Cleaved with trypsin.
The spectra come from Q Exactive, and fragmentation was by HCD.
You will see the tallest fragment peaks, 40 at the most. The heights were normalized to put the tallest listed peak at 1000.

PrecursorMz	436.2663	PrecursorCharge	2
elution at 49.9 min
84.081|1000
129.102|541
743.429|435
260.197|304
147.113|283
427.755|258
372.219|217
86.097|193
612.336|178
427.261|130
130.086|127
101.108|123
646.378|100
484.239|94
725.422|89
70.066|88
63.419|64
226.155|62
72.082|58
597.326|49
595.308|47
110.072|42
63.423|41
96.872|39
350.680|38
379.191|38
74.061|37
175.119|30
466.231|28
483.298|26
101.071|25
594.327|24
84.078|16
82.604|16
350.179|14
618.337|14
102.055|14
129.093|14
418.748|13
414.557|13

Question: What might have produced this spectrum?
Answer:
- KPGTVEIK [99%]

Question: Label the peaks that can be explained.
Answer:
- y1, 147.113
- y2, 260.197
- y6, 646.378
- y7, 743.429
- y7++, 372.219
- b2, 226.155
- b5, 483.298
- b6, 612.336
- b7, 725.422
- y1-H2O, 129.102
- y1-NH3, 130.086
- b6-H2O, 594.327
- b6-NH3, 595.308
- a1, 101.108
- precursor-H2O++, 427.261
- precursor-NH3++, 427.755
- int. PGTVE, 484.239
- int. PGTVEI, 597.326
- P immonium, 70.066
- V immonium, 72.082
- T immonium, 74.061
- K-NH3 immonium, 84.081
- L/I immonium, 86.097
- E immonium, 102.055

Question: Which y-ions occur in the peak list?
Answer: y1, y2, y6 and y7.